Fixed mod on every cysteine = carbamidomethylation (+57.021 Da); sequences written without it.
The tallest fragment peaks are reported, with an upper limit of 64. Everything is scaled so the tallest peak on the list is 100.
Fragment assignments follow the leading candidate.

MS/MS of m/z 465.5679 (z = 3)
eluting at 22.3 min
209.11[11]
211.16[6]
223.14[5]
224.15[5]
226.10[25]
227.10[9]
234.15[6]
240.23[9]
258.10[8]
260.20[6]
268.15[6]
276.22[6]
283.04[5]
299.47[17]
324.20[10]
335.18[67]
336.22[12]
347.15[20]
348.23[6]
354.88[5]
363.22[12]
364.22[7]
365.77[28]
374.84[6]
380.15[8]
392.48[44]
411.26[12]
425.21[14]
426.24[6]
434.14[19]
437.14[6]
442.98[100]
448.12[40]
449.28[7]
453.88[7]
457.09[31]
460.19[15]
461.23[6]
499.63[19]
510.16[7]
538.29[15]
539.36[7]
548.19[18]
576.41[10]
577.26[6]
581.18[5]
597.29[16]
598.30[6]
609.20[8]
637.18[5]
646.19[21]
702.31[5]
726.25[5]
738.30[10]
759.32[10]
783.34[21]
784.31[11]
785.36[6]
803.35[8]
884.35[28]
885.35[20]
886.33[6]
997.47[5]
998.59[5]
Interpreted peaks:
276.22  y2
347.15  y3
460.19  y4
597.29  y5
726.25  y6
783.34  y7
392.48  y7^2+
884.35  y8
442.98  y8^2+
997.47  y9
499.63  y9^2+
548.19  y10^2+
365.77  y10^3+
576.41  y11^2+
335.18  b7^2+
258.10  y2-H2O
226.10  b2-H2O
283.04  b3-H2O
380.15  b4-H2O
461.23  y4 iso1
598.30  y5 iso1
784.31  y7 iso1
885.35  y8 iso1
Suggested sequence: ENGPITGEHIAEK (prob. 99%)
Elemental formula: C59H95N17O22
Theoretical neutral mass: 1393.6838 Da
Precursor error: -1.4 ppm
Intensity explained: 55%
Bonds covered: 10 of 12
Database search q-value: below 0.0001
Protein match: Transcriptional repressor CcpN (ccpN, O34994)
Location: 19-31
Observed mass: 1393.682 Da

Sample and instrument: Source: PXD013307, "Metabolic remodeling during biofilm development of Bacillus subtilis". Taxonomy: Bacillus subtilis subsp. subtilis NCIB 3610 = ATCC 6051 = DSM 10. Sample details: strain: NCIB 3610; material: pellicle biofilm cells; time: 28 h. enzyme=trypsin. These are HCD spectra. Fragments were measured at unit resolution, so match them within 0.5 m/z.